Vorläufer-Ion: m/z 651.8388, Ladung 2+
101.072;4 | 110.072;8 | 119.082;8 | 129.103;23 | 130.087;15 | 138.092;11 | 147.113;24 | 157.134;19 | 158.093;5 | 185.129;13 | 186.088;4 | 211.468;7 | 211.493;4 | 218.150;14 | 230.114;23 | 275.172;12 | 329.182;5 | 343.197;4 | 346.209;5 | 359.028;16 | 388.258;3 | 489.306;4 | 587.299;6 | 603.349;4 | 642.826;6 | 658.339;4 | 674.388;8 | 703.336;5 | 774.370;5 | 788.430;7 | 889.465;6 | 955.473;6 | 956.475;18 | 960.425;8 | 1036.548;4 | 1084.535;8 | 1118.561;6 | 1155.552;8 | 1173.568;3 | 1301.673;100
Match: LADNTNANTIGAK
Conf.: high
Also possible: -
PTMs: none; Elemental formula: C53H91N17O21; Calculated mass: 1301.6575 Da; Share of listed intensity explained: 35%; Cleavages seen: 9 of 12; Taxon: Bacillus subtilis; Neutral mass: 1301.663 Da
Annotated peaks: 147.113 is y1, 129.103 is y1-18, 157.134 is a2, 130.087 is y1-17, 218.150 is y2, 185.129 is b2, 275.172 is y3, 674.388 is y7, 788.430 is y8, 329.182 is y7-17^2+, 343.197 is internal-TIGA, 489.306 is y5, 603.349 is y6, 388.258 is y4

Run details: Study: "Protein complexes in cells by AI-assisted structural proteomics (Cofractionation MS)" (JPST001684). The sample comes from Bacillus subtilis subsp. subtilis str. 168. Sample conditions: strain: 168. The digesting enzyme was trypsin. Measured on Q Exactive.